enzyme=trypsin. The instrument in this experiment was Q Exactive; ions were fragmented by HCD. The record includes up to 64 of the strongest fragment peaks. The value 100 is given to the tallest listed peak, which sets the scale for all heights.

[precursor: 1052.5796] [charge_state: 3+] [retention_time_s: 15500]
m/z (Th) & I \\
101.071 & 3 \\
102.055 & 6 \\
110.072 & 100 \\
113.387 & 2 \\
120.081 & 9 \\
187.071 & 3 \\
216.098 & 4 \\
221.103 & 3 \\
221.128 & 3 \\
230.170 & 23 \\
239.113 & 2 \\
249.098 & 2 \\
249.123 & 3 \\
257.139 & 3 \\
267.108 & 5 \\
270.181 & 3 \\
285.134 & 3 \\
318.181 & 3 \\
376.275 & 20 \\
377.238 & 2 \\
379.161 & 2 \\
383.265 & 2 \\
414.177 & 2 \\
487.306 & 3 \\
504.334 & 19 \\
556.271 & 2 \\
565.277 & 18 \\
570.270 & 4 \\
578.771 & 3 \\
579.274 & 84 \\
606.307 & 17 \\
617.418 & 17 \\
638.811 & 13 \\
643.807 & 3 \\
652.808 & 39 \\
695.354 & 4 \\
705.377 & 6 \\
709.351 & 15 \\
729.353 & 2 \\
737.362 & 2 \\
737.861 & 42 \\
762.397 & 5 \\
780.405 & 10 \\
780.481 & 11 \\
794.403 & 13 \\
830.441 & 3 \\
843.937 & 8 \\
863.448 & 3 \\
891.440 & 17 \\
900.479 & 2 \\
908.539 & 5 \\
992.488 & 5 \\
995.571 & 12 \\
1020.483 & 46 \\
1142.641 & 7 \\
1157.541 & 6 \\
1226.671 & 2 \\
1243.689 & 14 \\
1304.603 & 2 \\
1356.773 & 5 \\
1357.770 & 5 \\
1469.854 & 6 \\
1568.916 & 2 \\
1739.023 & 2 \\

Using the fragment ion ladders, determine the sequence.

The precursor at m/z 1052.5796, charge 3+, has a neutral mass of 3154.717 Da.

y series | from C-terminus | start H2O + H+ (19.018):
y1 376.275: +357.257 = K(+229.16)
y2 504.334: +128.059 = Q
y3 617.418: +113.084 = L/I
y4 780.481: +163.063 = Y
y5 908.539: +128.058 = Q
y6 995.571: +87.032 = S
y7 1142.641: +147.070 = F
y8 1243.689: +101.048 = T
y9 1356.773: +113.084 = L/I
y10 1469.854: +113.081 = L/I
y11 1568.916: +99.062 = V
y13 1739.023: +170.107 = a gap consistent with A + V, or G + L/I
Last y -> MH+ (whole peptide): 1416.70 = a gap (residues unknown)

b series | from N-terminus | start H+ (1.007):
b1 377.238: +376.231 = F with the terminal +229.16
b3 606.307: +229.069 = a gap consistent with D + N
b4 705.377: +99.070 = V
b5 762.397: +57.020 = G
b6 891.440: +129.043 = E
b7 1020.483: +129.043 = E
b8 1157.541: +137.058 = H
b9 1304.603: +147.062 = F

Given the precursor mass, the b ion at 1304.603 and the y ion at 1739.023 break bonds that are 113.11 apart: L/I

That gives [+229.1629]-F[229.069 Da]VGEEHFL[170.107 Da]VLLTFSQYLQK[+229.1629]; these steps do not settle the rest. L is written for L/I.

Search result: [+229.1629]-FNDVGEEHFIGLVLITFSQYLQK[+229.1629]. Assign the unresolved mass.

Gap 229.069 -> ND (229.070)
Gap 170.107 -> GL (170.106)
The whole peptide comes to 3154.711 Da, against 3154.717 measured.

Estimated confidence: confident
Explained peaks: 101.071 imm Q, 102.055 imm E, 110.072 imm H, 120.081 imm F, 187.071 internal GE, 216.098 internal SQ, 221.128 internal TF-CO, 230.170 intact tag, 239.113 internal EH-CO, 249.098 internal EH-H2O, 249.123 internal TF, 257.139 internal HF-CO, 267.108 internal EH, 270.181 internal GLV, 285.134 internal HF, 318.181 internal FIG, 376.275 y1, 377.238 b1, 379.161 internal SQY, 383.265 internal IGLV, 414.177 internal EHF, 487.306 y2-NH3, 504.334 y2, 570.270 b8-H2O^2, 579.274 b8^2, 606.307 b3, 617.418 y3, 643.807 b9-H2O^2, 652.808 b9^2, 705.377 b4, 709.351 b10^2, 729.353 b11-NH3^2, 737.861 b11^2, 762.397 b5, 780.481 y4, 794.403 b12^2, 843.937 b13^2, 863.448 a6, 891.440 b6, 900.479 b14^2, 908.539 y5, 992.488 a7, 995.571 y6, 1020.483 b7, 1142.641 y7, 1157.541 b8, 1226.671 y8-NH3, 1243.689 y8, 1304.603 b9, 1356.773 y9, 1357.770 y9 M+1, 1469.854 y10, 1568.916 y11, 1739.023 y13